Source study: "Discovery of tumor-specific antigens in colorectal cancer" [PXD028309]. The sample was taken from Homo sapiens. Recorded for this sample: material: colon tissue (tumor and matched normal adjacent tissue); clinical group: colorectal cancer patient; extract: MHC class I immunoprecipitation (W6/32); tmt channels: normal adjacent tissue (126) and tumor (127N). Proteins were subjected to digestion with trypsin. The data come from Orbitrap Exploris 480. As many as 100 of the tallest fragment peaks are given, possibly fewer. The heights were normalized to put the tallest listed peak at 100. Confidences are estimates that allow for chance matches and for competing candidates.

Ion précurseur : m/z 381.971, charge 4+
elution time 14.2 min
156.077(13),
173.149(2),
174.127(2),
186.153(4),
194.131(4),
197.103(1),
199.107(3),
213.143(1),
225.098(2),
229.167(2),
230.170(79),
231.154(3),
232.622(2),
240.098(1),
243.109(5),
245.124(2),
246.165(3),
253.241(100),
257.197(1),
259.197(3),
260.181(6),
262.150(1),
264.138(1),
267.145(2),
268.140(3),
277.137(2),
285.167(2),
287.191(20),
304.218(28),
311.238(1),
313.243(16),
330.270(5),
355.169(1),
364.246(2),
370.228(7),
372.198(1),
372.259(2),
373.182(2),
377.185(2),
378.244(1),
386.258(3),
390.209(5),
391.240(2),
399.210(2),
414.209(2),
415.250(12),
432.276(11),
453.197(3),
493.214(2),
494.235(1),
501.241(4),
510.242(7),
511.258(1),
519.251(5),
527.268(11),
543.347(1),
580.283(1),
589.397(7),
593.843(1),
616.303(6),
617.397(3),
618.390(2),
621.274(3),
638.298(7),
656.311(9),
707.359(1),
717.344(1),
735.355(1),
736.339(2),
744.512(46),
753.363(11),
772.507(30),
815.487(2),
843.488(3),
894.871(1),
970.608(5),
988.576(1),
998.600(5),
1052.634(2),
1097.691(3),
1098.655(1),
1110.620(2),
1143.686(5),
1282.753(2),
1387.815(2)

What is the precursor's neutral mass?
1523.855 Da, from (m/z − 1.00728) × 4.

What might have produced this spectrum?
1. [+229.1629]-GQK[+229.1629]PEQRSH (99%)

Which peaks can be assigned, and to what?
[(156.077, "y1"), (225.098, "y2-H2O"), (230.170, "tag ion"), (243.109, "y2"), (259.197, "a1"), (264.138, "y4(2+)"), (287.191, "b1"), (372.198, "int QRS"), (377.185, "y6(2+)"), (378.244, "b3-NH3(2+)"), (399.210, "y3"), (414.209, "int EQR"), (415.250, "b2"), (501.241, "int EQRS"), (510.242, "y4-NH3"), (511.258, "int PEQR"), (527.268, "y4"), (638.298, "y5-H2O"), (656.311, "y5"), (735.355, "y6-H2O"), (736.339, "y6-NH3"), (744.512, "a3"), (753.363, "y6"), (772.507, "b3"), (970.608, "a5"), (998.600, "b5"), (1110.620, "y7"), (1282.753, "b7")]

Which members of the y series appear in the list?
y1, y2, y3, y4, y5, y6 and y7.